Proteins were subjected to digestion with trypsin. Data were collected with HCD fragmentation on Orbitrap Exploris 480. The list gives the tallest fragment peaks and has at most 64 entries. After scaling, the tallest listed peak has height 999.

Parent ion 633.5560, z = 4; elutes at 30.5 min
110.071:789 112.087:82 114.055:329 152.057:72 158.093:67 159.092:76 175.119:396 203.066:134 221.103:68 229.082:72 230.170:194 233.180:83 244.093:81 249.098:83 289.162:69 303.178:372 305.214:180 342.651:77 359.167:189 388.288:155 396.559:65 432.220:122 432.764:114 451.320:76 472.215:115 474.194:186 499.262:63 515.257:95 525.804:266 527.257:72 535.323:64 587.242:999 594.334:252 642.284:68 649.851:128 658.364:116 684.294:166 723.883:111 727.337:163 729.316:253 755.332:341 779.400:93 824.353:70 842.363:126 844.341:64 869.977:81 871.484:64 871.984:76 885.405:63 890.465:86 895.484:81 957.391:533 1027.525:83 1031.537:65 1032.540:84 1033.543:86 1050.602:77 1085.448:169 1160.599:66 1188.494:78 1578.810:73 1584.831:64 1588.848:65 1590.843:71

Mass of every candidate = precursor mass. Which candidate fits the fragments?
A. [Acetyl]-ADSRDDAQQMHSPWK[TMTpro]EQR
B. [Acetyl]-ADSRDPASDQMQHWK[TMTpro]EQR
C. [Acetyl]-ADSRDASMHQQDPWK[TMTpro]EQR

[Acetyl]-ADSRDPASDQMQHWK[TMTpro]EQR, choice B.

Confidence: 99%
Fragment annotation: 587.24: b5 | 110.07: Imm-H | 957.39: b9 | 175.12: y1 | 303.18: y2 | 755.33: b7 | 114.06: b1 | 525.80: y5++ | 594.33: y6++ | 359.17: internal-DSR | 474.19: internal-DSRD | 305.21: whole tag | 1085.45: b10 | 684.29: b6 | 727.34: a7 | 203.07: internal-DS | 649.85: y7-NH3++ | 842.36: b8 | 432.22: y3 | 658.36: y7++ | 472.22: b4 | 432.76: y4++ | 723.88: y8++ | 779.40: y9-NH3++ | 112.09: Imm-R-NH3 | 244.09: internal-DQ | 1050.60: y5 | 342.65: b6++ | 159.09: Imm-W | 229.08: b2 | 824.35: b8-H2O | 158.09: y1-NH3 | 396.56: y6+++